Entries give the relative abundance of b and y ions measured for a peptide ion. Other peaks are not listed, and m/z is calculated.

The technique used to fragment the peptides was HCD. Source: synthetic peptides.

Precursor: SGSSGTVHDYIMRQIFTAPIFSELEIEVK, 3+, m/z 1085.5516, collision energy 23
147.1128 20 y1
246.1812 15 y2
488.3079 15 y4
652.3608 26 y11 2+
760.3516 14 b14 2+
816.8936 55 b15 2+
828.3483 12 b9
890.4278 23 b16 2+
940.9516 24 b17 2+
976.4702 100 b18 2+
1024.9966 15 b19 2+
1081.5386 23 b20 2+
1104.4956 15 b11
1155.0728 15 b21 2+
1198.5889 10 b22 2+
1214.1532 12 y20 2+
1263.1101 17 b23 2+
1303.7144 58 y11
1319.6521 22 b24 2+
1340.1962 57 y22 2+
1384.1735 20 b25 2+
1391.6372 15 b13
1440.7155 16 b26 2+
1555.7970 14 y27 2+
1622.8676 17 y14

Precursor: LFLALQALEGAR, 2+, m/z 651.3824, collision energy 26
175.1190 12 y1
261.1598 98 b2
303.1775 24 y3
374.2438 40 b3
429.2456 9 y8 2+
432.2201 25 y4
445.2809 37 b4
521.3062 19 y10 2+
545.3042 24 y5
558.3650 13 b5
594.8404 8 y11 2+
616.3413 70 y6
686.4236 6 b6
744.3999 100 y7
757.4607 6 b7
857.4839 82 y8
928.5211 92 y9
1041.6051 74 y10
1188.6736 11 y11

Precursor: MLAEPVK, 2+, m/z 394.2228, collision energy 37
147.1128 38 y1
245.1318 7 b2
246.1812 16 y2
316.1689 3 b3
343.2340 100 y3
445.2115 1 b4
472.2766 4 y4
543.3137 20 y5
656.3978 11 y6

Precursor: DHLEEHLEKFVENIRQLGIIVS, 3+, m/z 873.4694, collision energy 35
106.0499 6 y1
205.1183 56 y2
253.0931 71 b2
318.2024 4 y3
366.1772 32 b3
381.1643 5 b6 2+
437.7063 3 b7 2+
495.2198 19 b4
502.2276 8 b8 2+
566.2751 12 b9 2+
624.2624 18 b5
639.8093 17 b10 2+
689.3435 8 b11 2+
753.8648 4 b12 2+
761.3213 16 b6
874.4053 18 b7
885.5516 3 y8
945.4789 5 b15 2+
1003.4479 12 b8
1009.5081 6 b16 2+
1066.0502 6 b17 2+
1094.5609 87 b18 2+
1112.6786 3 y10
1151.1029 100 b19 2+
1207.6450 41 b20 2+
1241.7212 5 y11
1340.7897 3 y12

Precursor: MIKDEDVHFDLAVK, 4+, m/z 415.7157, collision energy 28
147.1128 66 y1
159.1128 2 y3 2+
215.6548 1 y4 2+
244.6305 1 b4 2+
245.1318 8 b2
246.1812 32 y2
309.1518 1 b5 2+
317.2183 28 y3
323.4884 1 b8 3+
346.7025 8 y6 2+
366.6653 1 b6 2+
410.8535 4 b10 3+
415.2320 44 y7 2+
430.3024 33 y4
464.7662 63 y8 2+
472.5770 56 y12 3+
484.7289 7 b8 2+
510.2717 83 y13 3+
522.2797 15 y9 2+
545.3293 31 y5
558.2631 1 b9 2+
586.8010 15 y10 2+
615.7766 31 b10 2+
644.3144 100 y11 2+
672.3187 10 b11 2+
692.3978 42 y6
707.8372 4 b12 2+
708.3619 53 y12 2+
732.3232 4 b6
829.4567 14 y7
831.3917 3 b7
968.4506 1 b8
1172.5946 2 y10
1287.6216 1 y11

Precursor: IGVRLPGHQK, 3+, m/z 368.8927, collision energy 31
147.1128 19 y1
171.1128 8 b2
275.1714 12 y2
412.2303 8 y3
418.2485 1 y7 2+
426.2823 20 b4
467.7827 8 y8 2+
469.2518 6 y4
496.2934 100 y9 2+
539.3664 1 b5
566.3045 17 y5
679.3886 5 y6
835.4897 1 y7

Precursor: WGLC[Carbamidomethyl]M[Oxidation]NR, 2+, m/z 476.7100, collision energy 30
175.1190 14 y1
244.1080 28 b2
289.1619 7 y2
298.6176 2 y4 2+
355.1596 6 y5 2+
357.1921 5 b3
436.1973 46 y3
596.2279 52 y4
709.3120 34 y5
766.3334 100 y6

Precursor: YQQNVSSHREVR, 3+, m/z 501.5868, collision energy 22
175.1190 1 y1
274.1874 3 y2
280.1692 1 y4 2+
292.1292 21 b2
392.2146 2 y6 2+
420.1878 2 b3
435.7307 6 y7 2+
485.2649 3 y8 2+
534.2307 1 b4
542.2863 16 y9 2+
606.3156 100 y10 2+
615.2865 4 b10 2+
633.2991 1 b5
664.8207 1 b11 2+
670.3449 10 y11 2+

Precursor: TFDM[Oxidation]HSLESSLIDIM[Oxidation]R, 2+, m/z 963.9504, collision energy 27
175.1190 39 y1
249.1234 7 b2
322.1544 22 y2
364.1503 37 b3
435.2384 84 y3
511.1857 23 b4
550.2654 73 y4
648.2446 60 b5
663.3494 35 y5
708.8612 60 y12 2+
735.2767 57 b6
776.4335 25 y6
782.3789 68 y13 2+
839.8924 45 y14 2+
848.3607 37 b7
863.4655 32 y7
913.4266 43 y15 2+
950.4976 84 y8
977.4033 54 b8
1064.4353 9 b9
1079.5402 58 y9
1192.6241 52 y10
1279.6562 100 y11
1377.6355 32 b12
1416.7151 30 y12
1492.6625 35 b13
1605.7465 11 b14
1752.7819 7 b15